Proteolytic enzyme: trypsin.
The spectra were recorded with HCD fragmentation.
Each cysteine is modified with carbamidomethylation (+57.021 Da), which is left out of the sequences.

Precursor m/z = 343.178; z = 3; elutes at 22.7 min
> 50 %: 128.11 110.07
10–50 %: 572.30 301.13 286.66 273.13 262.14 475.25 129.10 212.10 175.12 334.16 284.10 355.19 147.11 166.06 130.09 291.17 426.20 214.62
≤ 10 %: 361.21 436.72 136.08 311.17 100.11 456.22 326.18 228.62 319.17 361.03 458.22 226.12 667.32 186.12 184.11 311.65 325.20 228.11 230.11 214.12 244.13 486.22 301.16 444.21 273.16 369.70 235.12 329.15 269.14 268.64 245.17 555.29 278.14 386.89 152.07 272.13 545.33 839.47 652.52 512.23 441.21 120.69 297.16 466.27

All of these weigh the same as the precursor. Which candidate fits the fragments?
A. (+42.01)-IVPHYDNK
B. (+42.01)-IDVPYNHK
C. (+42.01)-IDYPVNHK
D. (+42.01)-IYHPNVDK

Choose D, (+42.01)-IYHPNVDK. Matches (b and y ions) = 3 for A, 3 for B, 3 for C and 14 for D.

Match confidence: high, 99%
Annotated peaks: 110.07 H immonium, 128.11 a1, 129.10 y1-H2O, 130.09 y1-NH3, 136.08 Y immonium, 147.11 y1, 184.11 int PN-CO, 186.12 int NV-CO, 212.10 int PN, 214.12 int NV, 228.62 b3^2+, 235.12 int HP, 244.13 y2-H2O, 262.14 y2, 273.13 int YH-CO, 278.14 y5-NH3^2+, 286.66 y5^2+, 291.17 a2, 301.13 int YH, 301.16 b2-H2O, 311.17 int PNV, 319.17 b2, 334.16 b5^2+, 355.19 y6^2+, 361.21 y3, 426.20 int PNVD, 436.72 y7^2+, 441.21 b7^2+, 456.22 b3, 458.22 y4-NH3, 475.25 y4, 512.23 int YHPN, 555.29 y5-NH3, 572.30 y5, 667.32 b5